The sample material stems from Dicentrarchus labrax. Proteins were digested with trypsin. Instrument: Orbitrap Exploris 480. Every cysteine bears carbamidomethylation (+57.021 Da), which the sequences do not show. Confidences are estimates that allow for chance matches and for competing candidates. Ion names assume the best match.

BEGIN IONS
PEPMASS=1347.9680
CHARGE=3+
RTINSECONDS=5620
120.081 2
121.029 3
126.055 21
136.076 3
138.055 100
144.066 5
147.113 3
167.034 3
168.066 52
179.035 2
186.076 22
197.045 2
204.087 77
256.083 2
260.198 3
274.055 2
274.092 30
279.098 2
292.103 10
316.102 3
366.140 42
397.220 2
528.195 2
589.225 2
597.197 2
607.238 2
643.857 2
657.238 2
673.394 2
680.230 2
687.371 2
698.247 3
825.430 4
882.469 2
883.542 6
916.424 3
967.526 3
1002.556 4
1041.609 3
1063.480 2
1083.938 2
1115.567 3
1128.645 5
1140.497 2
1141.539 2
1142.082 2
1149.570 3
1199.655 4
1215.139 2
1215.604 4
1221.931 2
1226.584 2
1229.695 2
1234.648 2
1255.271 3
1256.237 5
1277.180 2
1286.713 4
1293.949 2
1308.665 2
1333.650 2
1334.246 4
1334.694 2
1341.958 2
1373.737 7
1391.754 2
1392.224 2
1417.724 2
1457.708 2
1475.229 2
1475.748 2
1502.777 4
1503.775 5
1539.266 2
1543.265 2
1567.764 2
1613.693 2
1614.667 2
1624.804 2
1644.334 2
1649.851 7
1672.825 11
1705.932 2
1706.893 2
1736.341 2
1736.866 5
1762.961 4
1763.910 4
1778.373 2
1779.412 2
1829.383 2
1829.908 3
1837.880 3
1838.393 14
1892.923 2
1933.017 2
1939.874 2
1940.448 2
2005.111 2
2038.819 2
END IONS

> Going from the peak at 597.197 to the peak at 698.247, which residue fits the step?
Peak-to-peak difference 101.050; matches threonine (T), residue mass 101.048.

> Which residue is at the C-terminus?
The residue is lysine (K).

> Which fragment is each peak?
F immonium 120.081
Y immonium 136.076
y1 147.113
y2 260.198
b2 279.098
b5 597.197
y12^2 643.857
y5 673.394
b6-H2O 680.230
y13^2 687.371
b6 698.247
y15^2 825.430
y7 883.542
y19^2 1002.556
y9 1041.609
b21^2 1083.938
y10 1128.645
b22^2 1140.497
y11 1199.655
y22^2 1215.139
y36^3 1255.271
y12 1286.713
prec-H2O^3 1341.958
y13 1373.737
y14 1502.777
y14 13C 1503.775
y15 1649.851
y32^2 1672.825
y16 1762.961
y18 1933.017
b37-NH3^2 1939.874
b19 2038.819

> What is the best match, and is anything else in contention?
YDTGCTPGGGKDSMSVFYDAGLLFESSASGTPIRQELK
ID confidence: 0.99